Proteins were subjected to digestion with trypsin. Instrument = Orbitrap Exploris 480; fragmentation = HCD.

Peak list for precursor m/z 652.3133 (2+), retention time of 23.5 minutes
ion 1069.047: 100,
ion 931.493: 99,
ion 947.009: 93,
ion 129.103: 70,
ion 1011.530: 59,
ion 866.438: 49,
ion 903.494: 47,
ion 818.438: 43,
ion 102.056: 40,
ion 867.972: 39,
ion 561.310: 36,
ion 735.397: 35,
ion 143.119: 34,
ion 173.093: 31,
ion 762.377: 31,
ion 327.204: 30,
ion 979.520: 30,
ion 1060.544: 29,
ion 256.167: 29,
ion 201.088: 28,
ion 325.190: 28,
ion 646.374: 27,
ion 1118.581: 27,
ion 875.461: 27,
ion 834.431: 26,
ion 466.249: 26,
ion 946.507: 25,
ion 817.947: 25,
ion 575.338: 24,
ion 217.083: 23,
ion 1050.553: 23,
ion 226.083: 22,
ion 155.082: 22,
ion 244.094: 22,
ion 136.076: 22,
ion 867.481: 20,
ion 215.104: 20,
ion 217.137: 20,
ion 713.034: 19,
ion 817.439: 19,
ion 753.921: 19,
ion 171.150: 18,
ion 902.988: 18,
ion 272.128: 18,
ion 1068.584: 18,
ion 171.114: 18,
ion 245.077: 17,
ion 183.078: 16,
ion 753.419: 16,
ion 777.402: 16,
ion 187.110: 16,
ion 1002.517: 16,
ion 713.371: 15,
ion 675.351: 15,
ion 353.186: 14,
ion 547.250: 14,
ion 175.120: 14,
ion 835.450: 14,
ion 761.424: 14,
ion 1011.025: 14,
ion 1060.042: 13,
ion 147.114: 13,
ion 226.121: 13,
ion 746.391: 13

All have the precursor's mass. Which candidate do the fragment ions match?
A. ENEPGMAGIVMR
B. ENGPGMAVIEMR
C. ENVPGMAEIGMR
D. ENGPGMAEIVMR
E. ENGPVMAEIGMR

Candidate A.

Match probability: 99%
Fragment annotation: {"175.120": "y1", "575.338": "y5", "646.374": "y6", "834.431": "y8", "931.493": "y9", "466.249": "y9++", "1060.544": "y10", "244.094": "b2", "226.083": "b2-H2O", "102.056": "a1"}
Likely interfering peptide: TGSIKPHTKFSGEVYVLSKEEGGR (4+, m/z 652.34): y5 547.250, y6 675.351, y7 762.377, y8 875.461